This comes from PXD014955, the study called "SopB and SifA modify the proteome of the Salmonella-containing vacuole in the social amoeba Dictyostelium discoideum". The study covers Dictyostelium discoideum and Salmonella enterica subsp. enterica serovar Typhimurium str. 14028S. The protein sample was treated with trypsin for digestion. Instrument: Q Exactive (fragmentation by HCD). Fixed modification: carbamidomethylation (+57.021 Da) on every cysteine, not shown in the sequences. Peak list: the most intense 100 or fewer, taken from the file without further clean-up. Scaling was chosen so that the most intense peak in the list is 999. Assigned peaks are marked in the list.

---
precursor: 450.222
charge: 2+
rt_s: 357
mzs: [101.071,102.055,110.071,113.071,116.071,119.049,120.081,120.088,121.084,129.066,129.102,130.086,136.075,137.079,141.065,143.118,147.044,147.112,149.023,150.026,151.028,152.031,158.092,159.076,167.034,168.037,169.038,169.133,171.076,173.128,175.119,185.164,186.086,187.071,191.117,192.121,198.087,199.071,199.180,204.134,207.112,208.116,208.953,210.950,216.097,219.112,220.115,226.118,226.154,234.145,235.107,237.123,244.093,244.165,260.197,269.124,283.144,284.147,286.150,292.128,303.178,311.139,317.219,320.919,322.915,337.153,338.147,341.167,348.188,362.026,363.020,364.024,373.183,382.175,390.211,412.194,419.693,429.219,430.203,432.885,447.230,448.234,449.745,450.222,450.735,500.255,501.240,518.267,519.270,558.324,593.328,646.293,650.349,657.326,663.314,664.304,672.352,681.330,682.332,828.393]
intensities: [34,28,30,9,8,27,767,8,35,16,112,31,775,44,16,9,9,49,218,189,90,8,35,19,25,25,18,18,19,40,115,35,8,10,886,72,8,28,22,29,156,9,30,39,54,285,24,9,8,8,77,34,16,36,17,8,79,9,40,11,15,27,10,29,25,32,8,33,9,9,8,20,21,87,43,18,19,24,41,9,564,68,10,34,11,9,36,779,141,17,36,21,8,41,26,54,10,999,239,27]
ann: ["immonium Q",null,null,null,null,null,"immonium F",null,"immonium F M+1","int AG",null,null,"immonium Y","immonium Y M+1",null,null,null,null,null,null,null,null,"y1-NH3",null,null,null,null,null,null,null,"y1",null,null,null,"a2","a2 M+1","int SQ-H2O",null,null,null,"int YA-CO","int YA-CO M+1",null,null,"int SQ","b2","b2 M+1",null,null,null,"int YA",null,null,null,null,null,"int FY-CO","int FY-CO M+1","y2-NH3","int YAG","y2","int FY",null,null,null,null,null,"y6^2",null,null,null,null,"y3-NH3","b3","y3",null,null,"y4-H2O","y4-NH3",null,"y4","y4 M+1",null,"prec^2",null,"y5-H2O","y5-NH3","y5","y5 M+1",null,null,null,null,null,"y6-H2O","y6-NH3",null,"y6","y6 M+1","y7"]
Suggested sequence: AFYAGSQR (secure)
Monoisotopic mass: 898.4297 Da
Bond coverage: 7 of 7
Neutral mass: 898.429 Da
Stretches of unproven order: none